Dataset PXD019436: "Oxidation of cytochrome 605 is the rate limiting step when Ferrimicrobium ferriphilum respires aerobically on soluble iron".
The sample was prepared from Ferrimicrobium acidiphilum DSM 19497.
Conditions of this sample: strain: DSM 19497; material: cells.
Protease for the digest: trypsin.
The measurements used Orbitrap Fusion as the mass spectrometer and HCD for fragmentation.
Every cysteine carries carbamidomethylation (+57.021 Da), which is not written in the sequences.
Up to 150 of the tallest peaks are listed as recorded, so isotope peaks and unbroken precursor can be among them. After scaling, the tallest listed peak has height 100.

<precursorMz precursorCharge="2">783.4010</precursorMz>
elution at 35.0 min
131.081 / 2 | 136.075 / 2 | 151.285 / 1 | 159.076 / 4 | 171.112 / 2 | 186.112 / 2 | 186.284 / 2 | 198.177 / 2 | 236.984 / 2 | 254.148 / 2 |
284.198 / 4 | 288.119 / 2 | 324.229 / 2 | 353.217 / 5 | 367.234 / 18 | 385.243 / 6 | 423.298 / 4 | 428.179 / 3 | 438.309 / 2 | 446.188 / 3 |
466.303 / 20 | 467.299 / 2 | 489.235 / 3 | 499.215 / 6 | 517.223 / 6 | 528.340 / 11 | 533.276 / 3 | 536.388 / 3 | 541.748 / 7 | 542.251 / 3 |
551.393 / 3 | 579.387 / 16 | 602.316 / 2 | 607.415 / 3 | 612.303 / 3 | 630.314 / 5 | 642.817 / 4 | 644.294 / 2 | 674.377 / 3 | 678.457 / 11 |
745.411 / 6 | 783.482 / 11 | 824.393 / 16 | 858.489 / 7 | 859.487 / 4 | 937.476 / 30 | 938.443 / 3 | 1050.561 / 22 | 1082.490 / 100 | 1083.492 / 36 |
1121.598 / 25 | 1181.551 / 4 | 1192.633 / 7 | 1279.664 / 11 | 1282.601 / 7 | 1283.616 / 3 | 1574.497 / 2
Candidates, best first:
1. AVITVPAYFDDAQR	fairly high, 85%
2. none of these	very low, 15%
Elemental formula: C71H108N18O22
Bond coverage: 5 of 13
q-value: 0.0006
Source protein: Chaperone protein DnaK (dnaK, A0A0D8FY77)
Taxon: Ferrimicrobium acidiphilum
Termini: one end was not made by the enzyme
Stretches of unproven order: A1-V2, P6-D10, D11-R14
Annotated peaks: 489.235 y4, 1082.490 y9, 541.748 y9 2+, 1181.551 y10, 1282.601 y11, 171.112 b2, 284.198 b3, 385.243 b4, 367.234 b4-H2O, 466.303 b5-H2O, 136.075 imm Y, 542.251 y9 2+ M+1, 1083.492 y9 M+1